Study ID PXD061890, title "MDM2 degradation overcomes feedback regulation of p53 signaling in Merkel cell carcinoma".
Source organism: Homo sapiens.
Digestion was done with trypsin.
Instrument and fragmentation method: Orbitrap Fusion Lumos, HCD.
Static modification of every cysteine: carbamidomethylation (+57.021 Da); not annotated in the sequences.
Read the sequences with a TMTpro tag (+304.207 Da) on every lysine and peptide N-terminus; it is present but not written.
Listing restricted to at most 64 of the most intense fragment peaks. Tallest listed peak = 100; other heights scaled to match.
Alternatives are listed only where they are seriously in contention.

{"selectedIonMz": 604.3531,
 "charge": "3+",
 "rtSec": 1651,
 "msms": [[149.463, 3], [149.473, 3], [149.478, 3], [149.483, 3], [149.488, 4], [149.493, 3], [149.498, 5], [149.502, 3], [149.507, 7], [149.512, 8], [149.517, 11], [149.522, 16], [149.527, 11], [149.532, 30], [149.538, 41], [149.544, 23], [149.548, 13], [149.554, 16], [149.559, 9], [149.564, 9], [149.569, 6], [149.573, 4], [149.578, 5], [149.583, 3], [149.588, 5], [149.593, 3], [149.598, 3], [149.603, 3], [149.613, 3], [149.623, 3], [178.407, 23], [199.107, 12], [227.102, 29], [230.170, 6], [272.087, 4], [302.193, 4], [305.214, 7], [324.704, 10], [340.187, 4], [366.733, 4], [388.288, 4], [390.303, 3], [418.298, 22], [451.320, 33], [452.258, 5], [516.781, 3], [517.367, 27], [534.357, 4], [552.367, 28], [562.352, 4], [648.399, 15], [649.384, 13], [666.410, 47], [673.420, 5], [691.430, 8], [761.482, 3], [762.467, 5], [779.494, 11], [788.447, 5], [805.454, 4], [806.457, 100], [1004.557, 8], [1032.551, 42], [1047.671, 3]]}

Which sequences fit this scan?
LVSSDPEINTK - 99%

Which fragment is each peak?
int PE-CO	199.107
int PE	227.102
whole tag	305.214
y(3)-H2O++	324.704
int PEI	340.187
a(1)	390.303
b(1)	418.298
y(1)	451.320
b(2)	517.367
y(2)-H2O	534.357
y(2)	552.367
y(3)-H2O	648.399
y(3)-NH3	649.384
y(3)	666.410
b(4)-H2O	673.420
b(4)	691.430
y(4)-H2O	761.482
y(4)-NH3	762.467
y(4)	779.494
b(5)-H2O	788.447
b(5)	806.457
a(7)	1004.557
b(7)	1032.551

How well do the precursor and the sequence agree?
The m/z calculates to 604.3517, so the error is +2.3 ppm.

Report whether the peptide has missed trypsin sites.
No missed sites.

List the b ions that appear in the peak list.
b1, b2, b4, b5 and b7.